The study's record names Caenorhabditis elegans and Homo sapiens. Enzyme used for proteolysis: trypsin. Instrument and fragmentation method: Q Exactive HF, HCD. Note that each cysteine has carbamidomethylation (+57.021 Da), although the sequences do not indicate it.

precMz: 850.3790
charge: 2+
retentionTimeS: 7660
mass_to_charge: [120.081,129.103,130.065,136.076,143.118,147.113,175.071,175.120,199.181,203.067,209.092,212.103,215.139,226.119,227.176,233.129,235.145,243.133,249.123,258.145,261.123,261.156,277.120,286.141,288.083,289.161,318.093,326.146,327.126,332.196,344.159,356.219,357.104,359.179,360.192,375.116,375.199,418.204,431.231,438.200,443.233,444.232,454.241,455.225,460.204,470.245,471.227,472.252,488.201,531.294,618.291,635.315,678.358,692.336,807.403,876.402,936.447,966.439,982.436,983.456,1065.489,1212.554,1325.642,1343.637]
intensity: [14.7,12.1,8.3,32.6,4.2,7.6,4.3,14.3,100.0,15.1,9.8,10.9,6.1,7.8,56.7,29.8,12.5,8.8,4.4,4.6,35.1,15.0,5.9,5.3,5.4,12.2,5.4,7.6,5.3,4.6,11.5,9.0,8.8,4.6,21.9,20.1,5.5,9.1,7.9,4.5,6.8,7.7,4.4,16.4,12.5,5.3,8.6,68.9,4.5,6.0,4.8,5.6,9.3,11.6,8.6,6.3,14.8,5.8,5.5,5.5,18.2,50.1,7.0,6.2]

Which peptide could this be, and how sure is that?
SDDGIFEEEFIENR (99%)

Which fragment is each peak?
- y(1), 175.120
- y(2), 289.161
- y(3), 418.204
- y(4), 531.294
- y(5), 678.358
- y(6), 807.403
- y(7), 936.447
- y(8), 1065.489
- y(9), 1212.554
- y(10), 1325.642
- b(2), 203.067
- b(3), 318.093
- b(4), 375.116
- b(5), 488.201
- b(4)-H2O, 357.104
- a(2), 175.071
- a(5), 460.204
- internal-DGI, 286.141
- internal-DDG, 288.083
- Imm-F, 120.081

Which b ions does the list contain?
b2, b3, b4 and b5.

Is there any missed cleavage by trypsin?
Zero.